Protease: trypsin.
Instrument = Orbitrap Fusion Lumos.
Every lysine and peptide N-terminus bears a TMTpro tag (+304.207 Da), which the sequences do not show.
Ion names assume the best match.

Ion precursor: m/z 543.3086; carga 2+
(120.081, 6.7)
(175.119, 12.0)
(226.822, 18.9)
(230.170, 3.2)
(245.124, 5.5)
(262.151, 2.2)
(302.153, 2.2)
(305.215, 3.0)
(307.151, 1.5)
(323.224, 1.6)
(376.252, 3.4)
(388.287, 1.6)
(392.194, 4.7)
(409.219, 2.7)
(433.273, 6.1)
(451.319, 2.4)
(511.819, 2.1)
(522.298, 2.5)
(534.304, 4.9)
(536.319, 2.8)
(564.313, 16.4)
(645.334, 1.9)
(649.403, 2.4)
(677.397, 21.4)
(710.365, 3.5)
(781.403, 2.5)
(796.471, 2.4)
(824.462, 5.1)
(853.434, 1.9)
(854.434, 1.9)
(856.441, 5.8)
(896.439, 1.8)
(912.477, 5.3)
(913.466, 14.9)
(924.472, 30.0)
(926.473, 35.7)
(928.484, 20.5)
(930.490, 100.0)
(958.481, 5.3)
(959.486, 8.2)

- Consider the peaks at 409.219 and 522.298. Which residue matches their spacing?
  The spacing of 113.079 matches leucine or isoleucine (L/I), whose residue mass is 113.084.

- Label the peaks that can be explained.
  y1 +R (175.119); y2 +S (262.151); y3 +F (409.219); y4 +L (522.298); y6 +GM (710.365); b1 +A (376.252); b2 +G (433.273); b3 +M (564.313); b4 +L (677.397); b5 +F (824.462); y2-NH3 (245.124); y3-NH3 (392.194); a3 (536.319); a4 (649.403); a5 (796.471); p-H2O++ (534.304); GML internal (302.153); imm F (120.081); tag ion (305.215)

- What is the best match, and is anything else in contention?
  {"AGMLFSR": "firm, 99%"}

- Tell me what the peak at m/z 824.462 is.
  m/z 824.462 is identified as b5, representing the first 5 residues (AGMLF), charge 1+.

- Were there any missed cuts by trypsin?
  None were missed.